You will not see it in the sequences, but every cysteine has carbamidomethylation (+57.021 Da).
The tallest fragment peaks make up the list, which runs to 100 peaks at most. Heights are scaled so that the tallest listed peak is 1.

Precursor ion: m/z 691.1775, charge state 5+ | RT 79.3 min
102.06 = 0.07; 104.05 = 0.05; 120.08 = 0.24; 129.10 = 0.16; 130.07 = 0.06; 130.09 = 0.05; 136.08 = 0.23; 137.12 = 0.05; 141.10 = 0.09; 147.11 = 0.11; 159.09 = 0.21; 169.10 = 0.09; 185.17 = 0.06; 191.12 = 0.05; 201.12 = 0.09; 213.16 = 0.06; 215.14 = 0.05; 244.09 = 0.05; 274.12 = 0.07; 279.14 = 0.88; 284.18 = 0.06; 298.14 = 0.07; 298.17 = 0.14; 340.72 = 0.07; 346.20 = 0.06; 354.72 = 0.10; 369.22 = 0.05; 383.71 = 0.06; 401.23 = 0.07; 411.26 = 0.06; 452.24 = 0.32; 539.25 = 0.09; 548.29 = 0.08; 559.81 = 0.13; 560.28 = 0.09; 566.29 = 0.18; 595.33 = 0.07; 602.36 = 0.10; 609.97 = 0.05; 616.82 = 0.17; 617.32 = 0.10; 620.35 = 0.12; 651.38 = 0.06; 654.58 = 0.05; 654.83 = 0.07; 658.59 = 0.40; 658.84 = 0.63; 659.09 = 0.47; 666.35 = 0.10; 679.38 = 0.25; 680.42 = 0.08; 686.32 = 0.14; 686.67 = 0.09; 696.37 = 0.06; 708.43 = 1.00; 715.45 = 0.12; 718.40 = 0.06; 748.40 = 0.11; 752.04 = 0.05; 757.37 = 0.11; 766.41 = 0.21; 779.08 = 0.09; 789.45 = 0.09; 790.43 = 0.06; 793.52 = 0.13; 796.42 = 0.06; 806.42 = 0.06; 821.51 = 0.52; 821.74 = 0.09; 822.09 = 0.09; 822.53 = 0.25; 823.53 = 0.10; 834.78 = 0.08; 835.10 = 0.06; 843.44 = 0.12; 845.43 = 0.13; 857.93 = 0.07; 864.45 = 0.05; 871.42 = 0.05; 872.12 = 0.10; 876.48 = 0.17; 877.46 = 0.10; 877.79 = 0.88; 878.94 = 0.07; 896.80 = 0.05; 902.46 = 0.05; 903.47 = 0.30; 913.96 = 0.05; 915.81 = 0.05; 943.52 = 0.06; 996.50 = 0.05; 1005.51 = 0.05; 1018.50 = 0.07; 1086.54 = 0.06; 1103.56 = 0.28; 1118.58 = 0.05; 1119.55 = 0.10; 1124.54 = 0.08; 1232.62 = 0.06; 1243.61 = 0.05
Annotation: 102.06: imm(E), 104.05: imm(M), 129.10: y1-H2O, 130.07: y2-NH3^2+, 130.09: y1-NH3, 147.11: y1, 298.14: PAE internal, 298.17: b5^2+, 346.20: b6-NH3^2+, 354.72: b6^2+, 401.23: b3, 411.26: b7^2+, 559.81: b10^2+, 595.33: b5, 617.32: y11^2+, 620.35: b16^3+, 708.43: b6, 718.40: y6, 789.45: y7, 793.52: a7, 821.51: b7, 821.74: y21^3+, 845.43: y22^3+, 876.48: y8, 877.79: y23^3+, 996.50: y17^2+
Interpretation: LRMPPLIPAEVDKIRECISDNKSATVELEK
Probability: 90%
Mods: only the fixed ones
Chemical formula: C149H255N41O48S2
Share of listed intensity explained: 33%
Bonds covered: 14 of 29
Protein's organism: Homo sapiens
Precursor neutral mass: 3450.851 Da
Residues the ladder does not order: L1-M3, V11-K13, I14-E16, C17-S19, D20-K22, T25-E29

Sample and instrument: The material is from Homo sapiens. Sample details: extract: whole proteome; method: triplex SILAC (light/medium/heavy), basic reversed-phase fractionation, Q Exactive; silac mix: light DMSO, medium lenalidomide 1 uM, heavy lenalidomide 10 uM; fraction: 23. Protein cleavage by trypsin. Dissociation method: HCD.